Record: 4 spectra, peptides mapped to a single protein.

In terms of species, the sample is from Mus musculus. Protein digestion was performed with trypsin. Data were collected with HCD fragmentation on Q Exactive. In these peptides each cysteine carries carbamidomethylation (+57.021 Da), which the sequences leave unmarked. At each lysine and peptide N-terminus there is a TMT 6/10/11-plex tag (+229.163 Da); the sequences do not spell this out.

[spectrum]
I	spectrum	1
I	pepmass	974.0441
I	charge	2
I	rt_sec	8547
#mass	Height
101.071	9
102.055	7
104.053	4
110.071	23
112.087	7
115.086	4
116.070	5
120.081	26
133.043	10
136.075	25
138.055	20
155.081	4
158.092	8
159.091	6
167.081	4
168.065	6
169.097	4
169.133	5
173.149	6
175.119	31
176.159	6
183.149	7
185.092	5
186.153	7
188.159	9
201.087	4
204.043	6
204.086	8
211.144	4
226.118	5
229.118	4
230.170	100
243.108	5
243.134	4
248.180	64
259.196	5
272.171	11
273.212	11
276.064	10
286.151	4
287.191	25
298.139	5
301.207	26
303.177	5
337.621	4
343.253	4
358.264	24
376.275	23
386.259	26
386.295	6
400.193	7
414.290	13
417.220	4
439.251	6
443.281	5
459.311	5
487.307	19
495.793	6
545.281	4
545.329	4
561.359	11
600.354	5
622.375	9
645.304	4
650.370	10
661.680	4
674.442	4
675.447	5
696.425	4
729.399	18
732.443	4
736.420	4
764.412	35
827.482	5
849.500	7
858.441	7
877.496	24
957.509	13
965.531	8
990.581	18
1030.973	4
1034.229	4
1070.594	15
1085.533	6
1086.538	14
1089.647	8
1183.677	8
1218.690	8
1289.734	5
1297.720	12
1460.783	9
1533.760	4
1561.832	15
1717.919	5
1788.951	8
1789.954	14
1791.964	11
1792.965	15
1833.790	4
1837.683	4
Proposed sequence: GVTYNIIVEALQNQR (99%)
Assigned peaks: 101.071 is immonium Q, 102.055 is immonium E, 112.087 is immonium R-NH3, 136.075 is immonium Y, 158.092 is y1-NH3, 175.119 is y1, 230.170 is tag ion, 259.196 is a1, 286.151 is y2-NH3, 287.191 is b1, 303.177 is y2, 358.264 is a2, 386.259 is b2, 400.193 is y3-NH3, 417.220 is y3, 459.311 is a3, 487.307 is b3, 545.281 is y4, 622.375 is a4, 650.370 is b4, 729.399 is y6, 736.420 is a5, 764.412 is b5, 849.500 is a6, 858.441 is y7, 877.496 is b6, 957.509 is y8, 965.531 is p-NH3++, 990.581 is b7, 1070.594 is y9, 1089.647 is b8, 1183.677 is y10, 1218.690 is b9, 1289.734 is b10, 1297.720 is y11, 1460.783 is y12, 1561.832 is y13

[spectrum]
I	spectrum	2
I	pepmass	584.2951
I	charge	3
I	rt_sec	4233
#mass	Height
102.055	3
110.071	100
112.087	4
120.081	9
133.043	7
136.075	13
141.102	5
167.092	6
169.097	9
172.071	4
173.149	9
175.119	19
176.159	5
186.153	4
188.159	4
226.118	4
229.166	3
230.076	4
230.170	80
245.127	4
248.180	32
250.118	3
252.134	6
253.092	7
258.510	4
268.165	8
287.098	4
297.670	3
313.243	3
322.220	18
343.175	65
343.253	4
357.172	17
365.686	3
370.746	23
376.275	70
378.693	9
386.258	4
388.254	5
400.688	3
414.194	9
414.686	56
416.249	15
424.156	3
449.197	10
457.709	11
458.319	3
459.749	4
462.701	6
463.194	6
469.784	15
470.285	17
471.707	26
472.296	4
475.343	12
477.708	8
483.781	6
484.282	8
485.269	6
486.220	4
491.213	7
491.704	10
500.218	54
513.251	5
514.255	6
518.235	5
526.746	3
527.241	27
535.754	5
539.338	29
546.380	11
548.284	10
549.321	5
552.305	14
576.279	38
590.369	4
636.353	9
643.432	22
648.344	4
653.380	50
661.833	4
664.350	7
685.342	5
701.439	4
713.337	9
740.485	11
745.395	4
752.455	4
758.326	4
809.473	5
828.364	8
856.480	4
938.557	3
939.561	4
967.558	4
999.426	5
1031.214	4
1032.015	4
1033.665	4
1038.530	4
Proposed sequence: WCHDNGVNYK (99%)
Assigned peaks: 110.071 is immonium H, 133.043 is immonium C(cam), 136.075 is immonium Y, 172.071 is int NG, 230.076 is int DN, 230.170 is tag ion, 253.092 is int HD, 287.098 is int DNG, 357.172 is b3++, 376.275 is y1, 388.254 is a1, 414.686 is b4++, 416.249 is b1, 424.156 is int HDNG, 462.701 is b5-H2O++, 463.194 is b5-NH3++, 471.707 is b5++, 491.213 is b6-H2O++, 491.704 is b6-NH3++, 500.218 is b6++, 539.338 is y2, 548.284 is a2, 576.279 is b2, 636.353 is y3-NH3, 653.380 is y3, 685.342 is a3, 713.337 is b3, 752.455 is y4, 809.473 is y5, 828.364 is b4, 999.426 is b6, 1038.530 is y7

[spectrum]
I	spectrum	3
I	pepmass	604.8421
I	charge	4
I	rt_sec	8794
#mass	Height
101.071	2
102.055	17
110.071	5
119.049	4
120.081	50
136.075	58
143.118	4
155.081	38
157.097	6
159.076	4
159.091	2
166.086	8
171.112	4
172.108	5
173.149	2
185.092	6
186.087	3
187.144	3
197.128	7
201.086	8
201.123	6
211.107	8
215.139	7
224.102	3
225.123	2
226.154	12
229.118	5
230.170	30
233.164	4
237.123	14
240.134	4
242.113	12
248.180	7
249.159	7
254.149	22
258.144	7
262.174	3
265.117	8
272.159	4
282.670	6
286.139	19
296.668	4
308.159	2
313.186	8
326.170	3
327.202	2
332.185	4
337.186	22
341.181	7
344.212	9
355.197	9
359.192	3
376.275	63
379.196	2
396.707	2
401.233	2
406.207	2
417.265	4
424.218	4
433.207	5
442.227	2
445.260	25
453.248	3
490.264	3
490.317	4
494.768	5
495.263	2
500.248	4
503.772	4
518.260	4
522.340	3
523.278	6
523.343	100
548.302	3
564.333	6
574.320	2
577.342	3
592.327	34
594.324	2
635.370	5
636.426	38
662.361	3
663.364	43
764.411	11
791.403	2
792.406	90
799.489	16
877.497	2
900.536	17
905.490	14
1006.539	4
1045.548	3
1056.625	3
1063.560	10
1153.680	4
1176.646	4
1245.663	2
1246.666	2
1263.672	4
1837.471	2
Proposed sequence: NTFAEITGLSPGVTYLFK (99%)
Assigned peaks: 102.055 is immonium E, 120.081 is immonium F, 136.075 is immonium Y, 143.118 is int GL-CO, 155.081 is int PG, 157.097 is int GV, 159.076 is int TG, 171.112 is int GL, 185.092 is int SP, 187.144 is int IT-CO, 197.128 is int IT-H2O, 201.086 is int AE, 201.123 is int LS, 215.139 is int IT, 224.102 is int SPG-H2O, 230.170 is tag ion, 237.123 is int TY-CO, 240.134 is int GLS-H2O, 242.113 is int SPG, 254.149 is int PGV, 258.144 is int GLS, 262.174 is y2++, 265.117 is int TY, 272.159 is int ITG, 341.181 is int SPGV, 344.212 is b1, 355.197 is int GLSP, 359.192 is int TGLS, 376.275 is y1, 417.265 is a2, 445.260 is b2, 518.260 is int PGVTY, 523.343 is y2, 564.333 is a3, 574.320 is b3-H2O, 577.342 is y8++, 592.327 is b3, 635.370 is a4, 636.426 is y3, 663.364 is b4, 764.411 is a5, 792.406 is b5, 799.489 is y4, 877.497 is y14++, 900.536 is y5, 905.490 is b6, 1006.539 is b7, 1045.548 is b8-H2O, 1056.625 is y7, 1063.560 is b8, 1153.680 is y8, 1176.646 is b9, 1245.663 is b10-H2O, 1246.666 is b10-H2O iso1, 1263.672 is b10

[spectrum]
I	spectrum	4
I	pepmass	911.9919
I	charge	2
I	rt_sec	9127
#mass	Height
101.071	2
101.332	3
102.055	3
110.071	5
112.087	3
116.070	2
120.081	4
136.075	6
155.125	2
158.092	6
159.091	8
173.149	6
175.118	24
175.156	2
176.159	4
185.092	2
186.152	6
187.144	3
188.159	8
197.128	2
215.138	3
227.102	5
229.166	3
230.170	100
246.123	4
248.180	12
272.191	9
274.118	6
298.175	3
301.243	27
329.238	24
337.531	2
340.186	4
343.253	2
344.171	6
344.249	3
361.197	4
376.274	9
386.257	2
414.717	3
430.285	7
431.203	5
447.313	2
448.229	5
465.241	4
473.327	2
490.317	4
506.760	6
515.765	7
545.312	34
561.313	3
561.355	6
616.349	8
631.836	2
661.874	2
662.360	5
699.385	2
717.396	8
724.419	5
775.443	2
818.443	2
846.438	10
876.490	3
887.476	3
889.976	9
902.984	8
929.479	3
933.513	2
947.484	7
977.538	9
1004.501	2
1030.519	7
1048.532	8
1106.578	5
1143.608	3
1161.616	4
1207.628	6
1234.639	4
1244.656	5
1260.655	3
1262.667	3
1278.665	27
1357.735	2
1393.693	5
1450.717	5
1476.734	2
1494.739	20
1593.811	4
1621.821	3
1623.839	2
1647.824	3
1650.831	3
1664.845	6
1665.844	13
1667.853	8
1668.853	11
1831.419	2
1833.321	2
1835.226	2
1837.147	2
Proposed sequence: VTDATETTITISWR (99%)
Assigned peaks: 102.055 is immonium E, 112.087 is immonium R-NH3, 158.092 is y1-NH3, 159.091 is immonium W, 175.118 is y1, 187.144 is int TI-CO, 197.128 is int TI-H2O, 215.138 is int TI, 230.170 is tag ion, 246.123 is int SW-CO, 274.118 is int SW, 301.243 is a1, 329.238 is b1, 344.171 is y2-NH3, 361.197 is y2, 430.285 is b2, 431.203 is y3-NH3, 448.229 is y3, 545.312 is b3, 561.313 is y4, 616.349 is b4, 662.360 is y5, 699.385 is b5-H2O, 717.396 is b5, 775.443 is y6, 818.443 is a6, 846.438 is b6, 876.490 is y7, 902.984 is p-H2O++, 929.479 is b7-H2O, 947.484 is b7, 977.538 is y8, 1030.519 is b8-H2O, 1048.532 is b8, 1106.578 is y9, 1143.608 is b9-H2O, 1161.616 is b9, 1207.628 is y10, 1244.656 is b10-H2O, 1260.655 is y11-H2O, 1262.667 is b10, 1278.665 is y11, 1357.735 is b11-H2O, 1393.693 is y12, 1476.734 is y13-H2O, 1494.739 is y13

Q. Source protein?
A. Fibronectin (Fn1, P11276).